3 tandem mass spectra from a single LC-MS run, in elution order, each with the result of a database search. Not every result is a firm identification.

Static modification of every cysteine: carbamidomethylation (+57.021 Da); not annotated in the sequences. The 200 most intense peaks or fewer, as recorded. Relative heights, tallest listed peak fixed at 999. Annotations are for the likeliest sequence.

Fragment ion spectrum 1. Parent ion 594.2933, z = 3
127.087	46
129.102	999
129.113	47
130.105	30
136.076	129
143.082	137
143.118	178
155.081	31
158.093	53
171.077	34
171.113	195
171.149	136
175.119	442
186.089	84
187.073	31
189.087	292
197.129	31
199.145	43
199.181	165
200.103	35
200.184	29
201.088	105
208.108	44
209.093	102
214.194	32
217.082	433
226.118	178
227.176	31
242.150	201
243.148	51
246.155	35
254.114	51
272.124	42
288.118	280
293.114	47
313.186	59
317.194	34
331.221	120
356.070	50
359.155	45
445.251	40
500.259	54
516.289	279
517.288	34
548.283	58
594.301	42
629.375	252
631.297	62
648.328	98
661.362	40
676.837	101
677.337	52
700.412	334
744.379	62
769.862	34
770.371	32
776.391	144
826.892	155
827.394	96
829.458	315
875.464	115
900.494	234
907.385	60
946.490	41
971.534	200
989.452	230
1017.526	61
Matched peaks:
| m/z | ion |
|---|---|
| 175.119 | y1 |
| 331.221 | y2 |
| 648.328 | y5 |
| 676.837 | y11^2 |
| 769.862 | y13^2 |
| 826.892 | y14^2 |
| 243.148 | b2 |
| 907.385 | b8 |
| 158.093 | y1-NH3 |
| 500.259 | y4-NH3 |
| 631.297 | y5-NH3 |
| 744.379 | y6-NH3 |
| 226.118 | b2-NH3 |
| 129.113 | imm. R |
| 136.076 | imm. Y |
| 677.337 | y11^2 M+1 |
| 827.394 | y14^2 M+1 |
Peptide matches:
#1 KNADGEYELIMGERR [60%]
#2 KNGEGEYELIMGERR [30%]
More than one sequence is compatible with the scan.
Measured neutral mass: 1779.858 Da

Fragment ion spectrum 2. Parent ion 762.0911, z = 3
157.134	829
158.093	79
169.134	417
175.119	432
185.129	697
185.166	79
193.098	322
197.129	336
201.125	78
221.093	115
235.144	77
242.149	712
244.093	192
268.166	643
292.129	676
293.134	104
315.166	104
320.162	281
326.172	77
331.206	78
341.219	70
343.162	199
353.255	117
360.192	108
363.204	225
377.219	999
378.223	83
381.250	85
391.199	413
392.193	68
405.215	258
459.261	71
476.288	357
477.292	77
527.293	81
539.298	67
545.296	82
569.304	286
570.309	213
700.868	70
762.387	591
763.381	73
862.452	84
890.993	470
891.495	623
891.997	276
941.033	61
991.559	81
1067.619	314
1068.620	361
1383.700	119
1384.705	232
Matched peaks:
| m/z | ion |
|---|---|
| 175.119 | y1 |
| 545.296 | y10^2 |
| 700.868 | y13^2 |
| 890.993 | y17^2 |
| 185.129 | b2 |
| 242.149 | b3 |
| 405.215 | b4 |
| 158.093 | y1-NH3 |
| 1383.700 | y13-NH3 |
| 157.134 | a2 |
| 377.219 | a4 |
| 268.166 | int PVA |
| 292.129 | int AGY |
| 320.162 | int GYV |
| 341.219 | int VAGL |
| 360.192 | int YVP |
| 381.250 | int PVAI |
| 391.199 | int AGYV |
| 459.261 | int YVPV |
| 293.134 | int AGY M+1 |
| 378.223 | a4 M+1 |
| 891.495 | y17^2 M+1 |
| 891.997 | y17^2 M+2 |
Peptide matches:
#1 LAGYVPVAIPVDREGMTVAGLR [90%]
Matched intensity: 60% | Measured neutral mass: 2283.251 Da

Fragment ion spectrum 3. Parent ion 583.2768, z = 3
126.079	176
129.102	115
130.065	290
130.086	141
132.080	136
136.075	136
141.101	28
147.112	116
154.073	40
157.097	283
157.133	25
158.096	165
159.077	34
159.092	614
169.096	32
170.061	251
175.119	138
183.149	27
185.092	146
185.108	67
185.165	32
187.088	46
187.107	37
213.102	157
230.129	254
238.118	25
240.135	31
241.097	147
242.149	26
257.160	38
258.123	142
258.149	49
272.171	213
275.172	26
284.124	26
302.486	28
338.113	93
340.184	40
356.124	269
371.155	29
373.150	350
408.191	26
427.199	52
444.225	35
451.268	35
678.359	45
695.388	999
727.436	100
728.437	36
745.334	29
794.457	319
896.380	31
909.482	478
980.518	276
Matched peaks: nothing assigned
Peptide matches: unassigned
Measured neutral mass: 1746.809 Da
Part of the spectrum fits: WADVPFYLR/2 at m/z 583.80, with y1 175.119, b2 258.123, b3 373.150, y3 451.268, y5 695.388, y6 794.457, y7 909.482, y8 980.518

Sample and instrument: Origin (species): Microbacterium sp. Proteins were separated by SDS-PAGE, gel bands were excised and digested with trypsin, and peptides were analysed by nanoLC-MS/MS with a 180-min gradient on a Q Exactive HF. Experimental condition: strain: HG3. The peptides come from proteins digested with trypsin. The spectra were recorded on Q Exactive HF.